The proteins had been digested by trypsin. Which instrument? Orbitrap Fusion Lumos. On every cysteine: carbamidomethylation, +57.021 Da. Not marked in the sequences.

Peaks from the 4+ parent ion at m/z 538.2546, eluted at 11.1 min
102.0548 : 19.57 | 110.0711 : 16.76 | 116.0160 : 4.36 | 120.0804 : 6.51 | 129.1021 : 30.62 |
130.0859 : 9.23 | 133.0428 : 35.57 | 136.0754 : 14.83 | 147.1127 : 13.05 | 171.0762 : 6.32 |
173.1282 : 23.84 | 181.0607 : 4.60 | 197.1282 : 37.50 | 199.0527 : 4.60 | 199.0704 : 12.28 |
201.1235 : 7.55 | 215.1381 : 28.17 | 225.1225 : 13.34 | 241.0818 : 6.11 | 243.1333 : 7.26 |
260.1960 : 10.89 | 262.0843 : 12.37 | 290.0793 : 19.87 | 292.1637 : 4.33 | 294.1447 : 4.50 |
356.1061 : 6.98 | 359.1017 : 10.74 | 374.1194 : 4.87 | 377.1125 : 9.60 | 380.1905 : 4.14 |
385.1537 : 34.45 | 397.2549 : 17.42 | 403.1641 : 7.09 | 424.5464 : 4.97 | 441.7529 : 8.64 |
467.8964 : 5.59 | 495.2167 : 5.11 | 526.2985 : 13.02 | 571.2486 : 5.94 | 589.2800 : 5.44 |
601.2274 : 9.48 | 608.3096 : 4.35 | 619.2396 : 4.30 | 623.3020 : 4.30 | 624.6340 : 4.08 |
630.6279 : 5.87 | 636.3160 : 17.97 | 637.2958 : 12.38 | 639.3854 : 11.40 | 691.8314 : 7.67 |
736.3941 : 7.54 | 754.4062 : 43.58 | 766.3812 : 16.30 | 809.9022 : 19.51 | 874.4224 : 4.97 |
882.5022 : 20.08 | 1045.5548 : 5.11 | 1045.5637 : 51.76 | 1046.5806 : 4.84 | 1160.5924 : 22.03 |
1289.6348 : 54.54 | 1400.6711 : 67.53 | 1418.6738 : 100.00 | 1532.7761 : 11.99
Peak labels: y1 +K 147.1127; y2 +L 260.1960; y3 +H 397.2549; y4 +E 526.2985; y5 +I 639.3854; y6 +D 754.4062; y7 +K 882.5022; y7++ 441.7529; y8 +Y 1045.5637; y9 +D 1160.5924; y10 +E 1289.6348; y11 +E 1418.6738; y12++ +L 766.3812; y13++ +S 809.9022; y14++ +E 874.4224; b2 +EL 243.1333; b3 +C 403.1641; b5 +ES 619.2396; y1-H2O 129.1021; y1-NH3 130.0859; y6-H2O 736.3941; y10-H2O++ 636.3160; y11-H2O 1400.6711; b2-H2O 225.1225; b3-H2O 385.1537; b5-H2O 601.2274; a1 102.0548; a2 215.1381; SL-CO internal 173.1282; SL internal 201.1235; CE-CO internal 262.0843; CE internal 290.0793; YK internal 292.1637; EED-H2O internal 356.1061; CES-H2O internal 359.1017; EED internal 374.1194; CES internal 377.1125; IEH internal 380.1905; DIEH internal 495.2167; immonium H 110.0711; immonium C(cam) 133.0428; immonium Y 136.0754
Best candidate: ELCESLEEDYKDIEHLK
Assignment confidence: 0.99
Alternative assignments: none
Modifications: only the fixed ones
Calculated monoisotopic mass: 2148.9885 Da
Precursor error: +0.4 ppm
Cleavages seen: 15 of 16
Measured neutral mass: 2148.989 Da